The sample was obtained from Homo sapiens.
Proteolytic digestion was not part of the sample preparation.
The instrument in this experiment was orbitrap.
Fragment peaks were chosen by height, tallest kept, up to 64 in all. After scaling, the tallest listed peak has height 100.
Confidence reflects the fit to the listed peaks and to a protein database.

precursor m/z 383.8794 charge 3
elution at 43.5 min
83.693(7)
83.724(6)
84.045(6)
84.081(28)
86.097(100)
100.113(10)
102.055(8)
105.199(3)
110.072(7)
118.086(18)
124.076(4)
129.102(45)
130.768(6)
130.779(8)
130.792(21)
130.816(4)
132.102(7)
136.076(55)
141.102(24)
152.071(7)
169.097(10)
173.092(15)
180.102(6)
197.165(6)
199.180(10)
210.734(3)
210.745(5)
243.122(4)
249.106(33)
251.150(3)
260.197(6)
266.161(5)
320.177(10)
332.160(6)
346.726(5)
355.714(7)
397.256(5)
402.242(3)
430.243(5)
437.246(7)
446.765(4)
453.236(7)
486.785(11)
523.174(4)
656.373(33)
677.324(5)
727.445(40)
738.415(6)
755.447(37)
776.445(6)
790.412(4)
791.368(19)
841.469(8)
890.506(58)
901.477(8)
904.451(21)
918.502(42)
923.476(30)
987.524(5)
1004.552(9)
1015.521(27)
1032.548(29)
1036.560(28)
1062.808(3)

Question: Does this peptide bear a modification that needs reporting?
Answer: No, none.

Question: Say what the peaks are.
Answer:
- y1, 118.086
- b5, 656.373
- b6, 755.447
- b7, 918.502
- b8, 1032.548
- b5-NH3 2+, 320.177
- b6-NH3, 738.415
- b7-NH3, 901.477
- b8-NH3, 1015.521
- a6, 727.445
- a7, 890.506
- a8, 1004.552
- immonium E-H2O, 84.045
- immonium K-NH3, 84.081
- immonium L/I, 86.097
- immonium E, 102.055
- immonium Y, 136.076

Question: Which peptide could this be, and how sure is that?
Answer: KLEERVYNV, fairly high
Apparently also in the isolation window: ILM[Oxidation]EHIHKL (3+, m/z 383.89): y1 132.102, y2 260.197, y3 397.256, y6 776.445, y7 923.476, y8 1036.560